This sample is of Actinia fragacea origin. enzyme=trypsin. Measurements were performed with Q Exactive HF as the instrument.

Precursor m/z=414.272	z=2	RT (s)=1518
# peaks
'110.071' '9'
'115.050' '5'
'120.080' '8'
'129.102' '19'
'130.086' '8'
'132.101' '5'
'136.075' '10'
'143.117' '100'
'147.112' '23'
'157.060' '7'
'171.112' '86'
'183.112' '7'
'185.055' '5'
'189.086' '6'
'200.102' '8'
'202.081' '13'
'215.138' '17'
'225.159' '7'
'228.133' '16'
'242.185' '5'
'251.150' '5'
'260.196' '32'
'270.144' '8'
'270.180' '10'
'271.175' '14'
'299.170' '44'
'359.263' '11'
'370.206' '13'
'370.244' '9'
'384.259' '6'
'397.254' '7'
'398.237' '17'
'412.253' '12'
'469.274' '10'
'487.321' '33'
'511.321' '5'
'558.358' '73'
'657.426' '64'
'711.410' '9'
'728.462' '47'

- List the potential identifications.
  VAVAGAVIK
Match probability: 99%

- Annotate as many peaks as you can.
  143.117 → a2
171.112 → b2
558.358 → y6
657.426 → y7
728.462 → y8
299.170 → internal AVAG
487.321 → y5
260.196 → y2
147.112 → y1
129.102 → y1-H2O
398.237 → b5
228.133 → internal VAG
359.263 → y3
469.274 → b6
270.180 → b3
370.244 → a5
130.086 → y1-NH3
200.102 → internal AGA
242.185 → a3

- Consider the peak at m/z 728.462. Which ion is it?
  The peak at m/z 728.462 comes from y8, that is, the last 8 residues (AVAGAVIK), charge 1+.

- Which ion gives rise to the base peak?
  You are looking at a2 at m/z 143.117, which corresponds to the first 2 residues (VA), charge 1+, minus CO.

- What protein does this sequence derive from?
  DELTA-actitoxin-Afr1d (P0DUW9), residues 2 to 10.

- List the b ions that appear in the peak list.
  b2, b3, b5 and b6.